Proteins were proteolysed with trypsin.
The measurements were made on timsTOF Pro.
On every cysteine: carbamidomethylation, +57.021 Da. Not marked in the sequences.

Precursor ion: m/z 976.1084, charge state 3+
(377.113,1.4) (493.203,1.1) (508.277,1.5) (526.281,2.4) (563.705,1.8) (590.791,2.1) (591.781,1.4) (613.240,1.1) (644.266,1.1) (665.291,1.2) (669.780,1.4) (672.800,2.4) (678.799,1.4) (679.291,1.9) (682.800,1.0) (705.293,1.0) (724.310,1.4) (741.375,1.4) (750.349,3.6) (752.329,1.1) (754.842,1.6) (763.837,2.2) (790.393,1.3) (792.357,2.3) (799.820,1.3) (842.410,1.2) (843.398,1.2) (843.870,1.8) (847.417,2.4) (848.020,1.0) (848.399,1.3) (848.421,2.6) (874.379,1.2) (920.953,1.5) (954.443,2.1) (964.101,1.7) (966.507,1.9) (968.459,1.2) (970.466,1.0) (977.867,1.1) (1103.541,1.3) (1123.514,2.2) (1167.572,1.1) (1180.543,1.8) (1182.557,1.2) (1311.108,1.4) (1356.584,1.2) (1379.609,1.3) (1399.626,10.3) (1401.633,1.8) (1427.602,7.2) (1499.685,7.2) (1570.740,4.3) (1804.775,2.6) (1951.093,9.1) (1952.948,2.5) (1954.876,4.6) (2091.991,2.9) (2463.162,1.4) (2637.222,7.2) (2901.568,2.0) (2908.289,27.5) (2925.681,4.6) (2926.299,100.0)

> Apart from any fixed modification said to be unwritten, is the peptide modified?
No, nothing to report.

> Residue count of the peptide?
27 residues long.

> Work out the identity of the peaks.
790.393 is y7; 847.417 is y8 +G; 1123.514 is y10 +FE; 1180.543 is y11 +G; 1499.685 is y14 +VGY; 750.349 is y14++; 1570.740 is y15 +A; 842.410 is y16++ +L; 2091.991 is y20; 1167.572 is y22++ +EL; 2463.162 is y23 +E; 2637.222 is y25 +SS; 377.113 is b3 +ECS; 1356.584 is b12; 678.799 is b12++; 1427.602 is b13 +A; 763.837 is b14++ +V; 792.357 is b15++ +G; 563.705 is b10-H2O++; 613.240 is b11-H2O++; 669.780 is b12-H2O++; 705.293 is b13-H2O++; 754.842 is b14-H2O++; 2926.299 is parent; 848.421 is y8 isotope

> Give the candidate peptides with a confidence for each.
ECSSEELDHGVLAVGYGFEGEDVDGKK
Match confidence: 99%

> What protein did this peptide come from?
Cathepsin L1-like (ctsla, A0A8C2DDS6, Cyprinus carpio), residues 273 to 299; the same sequence is also encoded elsewhere (other genes: 1).

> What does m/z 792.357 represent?
Ion b15++ is the peak at m/z 792.357: the first 15 residues (ECSSEELDHGVLAVG), charge 2+.

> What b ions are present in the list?
b3, b12, b13, b14 and b15.